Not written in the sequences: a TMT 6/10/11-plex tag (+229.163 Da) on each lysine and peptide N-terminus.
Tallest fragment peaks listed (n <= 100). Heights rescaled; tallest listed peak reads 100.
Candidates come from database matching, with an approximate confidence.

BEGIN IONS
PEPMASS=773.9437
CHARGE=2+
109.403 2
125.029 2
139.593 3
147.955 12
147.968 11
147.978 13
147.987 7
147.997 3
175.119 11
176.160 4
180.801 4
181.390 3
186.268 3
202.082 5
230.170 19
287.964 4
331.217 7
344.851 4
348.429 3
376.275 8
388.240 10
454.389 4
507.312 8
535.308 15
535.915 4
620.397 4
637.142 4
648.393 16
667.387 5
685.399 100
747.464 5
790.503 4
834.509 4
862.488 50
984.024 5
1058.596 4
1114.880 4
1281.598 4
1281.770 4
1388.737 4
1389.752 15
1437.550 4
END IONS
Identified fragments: 175.119 = y1, 202.082 = internal SN, 230.170 = cleaved tag, 331.217 = b1, 388.240 = b2, 507.312 = a3, 535.308 = b3, 620.397 = a4, 648.393 = b4, 667.387 = y6-H2O, 685.399 = y6, 747.464 = b5, 862.488 = b6
Ranked matches:
1) TGFIVDPVSNLR | confident
Formula: C67[13C]4H116N17[15N]O20; Theoretical neutral mass: 1545.8718 Da; Share of listed intensity explained: 62%; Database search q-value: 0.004; Termini: one end was not made by the enzyme

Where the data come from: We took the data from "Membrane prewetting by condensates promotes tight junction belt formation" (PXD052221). The sample was taken from Canis lupus familiaris. Sample conditions: strain: MDCK-II. Digestion protease: trypsin. Spectra were acquired on Orbitrap Fusion Lumos.